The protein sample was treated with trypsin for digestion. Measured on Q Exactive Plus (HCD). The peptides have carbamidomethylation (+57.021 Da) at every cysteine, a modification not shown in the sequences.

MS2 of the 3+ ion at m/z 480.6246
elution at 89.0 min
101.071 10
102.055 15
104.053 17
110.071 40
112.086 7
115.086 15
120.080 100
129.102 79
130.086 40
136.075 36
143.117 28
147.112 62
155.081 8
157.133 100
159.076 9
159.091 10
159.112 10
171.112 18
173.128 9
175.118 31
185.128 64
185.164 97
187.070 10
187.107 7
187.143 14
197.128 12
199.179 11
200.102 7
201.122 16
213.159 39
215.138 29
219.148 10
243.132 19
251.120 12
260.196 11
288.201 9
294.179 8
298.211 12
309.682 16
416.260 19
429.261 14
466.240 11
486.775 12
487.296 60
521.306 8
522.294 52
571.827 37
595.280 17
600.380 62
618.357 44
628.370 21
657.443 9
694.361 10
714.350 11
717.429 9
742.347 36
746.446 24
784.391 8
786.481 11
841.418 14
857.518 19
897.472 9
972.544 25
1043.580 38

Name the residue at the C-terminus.
That is lysine (K).

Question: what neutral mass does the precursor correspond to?
Neutral mass = 3 × (m/z − 1.00728) = 1438.852 Da.

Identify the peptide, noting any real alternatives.
ALLVADAELRGALK 99%

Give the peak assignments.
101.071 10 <?>
102.055 15 <imm. E>
104.053 17 <?>
110.071 40 <?>
112.086 7 <imm. R-NH3>
115.086 15 <?>
120.080 100 <?>
129.102 79 <y1-H2O>
130.086 40 <y1-NH3>
136.075 36 <?>
143.117 28 <?>
147.112 62 <y1>
155.081 8 <?>
157.133 100 <a2>
159.076 9 <?>
159.091 10 <?>
159.112 10 <?>
171.112 18 <?>
173.128 9 <?>
175.118 31 <?>
185.128 64 <b2>
185.164 97 <?>
187.070 10 <?>
187.107 7 <?>
187.143 14 <?>
197.128 12 <?>
199.179 11 <?>
200.102 7 <?>
201.122 16 <?>
213.159 39 <?>
215.138 29 <?>
219.148 10 <?>
243.132 19 <?>
251.120 12 <?>
260.196 11 <y2>
288.201 9 <?>
294.179 8 <?>
298.211 12 <b3>
309.682 16 <?>
416.260 19 <?>
429.261 14 <y8^2>
466.240 11 <?>
486.775 12 <y9^2>
487.296 60 <?>
521.306 8 <?>
522.294 52 <y10^2>
571.827 37 <y11^2>
595.280 17 <?>
600.380 62 <?>
618.357 44 <?>
628.370 21 <y12^2>
657.443 9 <y6>
694.361 10 <?>
714.350 11 <?>
717.429 9 <?>
742.347 36 <?>
746.446 24 <?>
784.391 8 <?>
786.481 11 <y7>
841.418 14 <?>
857.518 19 <y8>
897.472 9 <?>
972.544 25 <y9>
1043.580 38 <y10>

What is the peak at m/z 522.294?
m/z 522.294 is assigned as y10^2, that is, the last 10 residues (ADAELRGALK), charge 2+.

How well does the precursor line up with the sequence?
The deviation from the calculated m/z of 480.6242 is +0.8 ppm.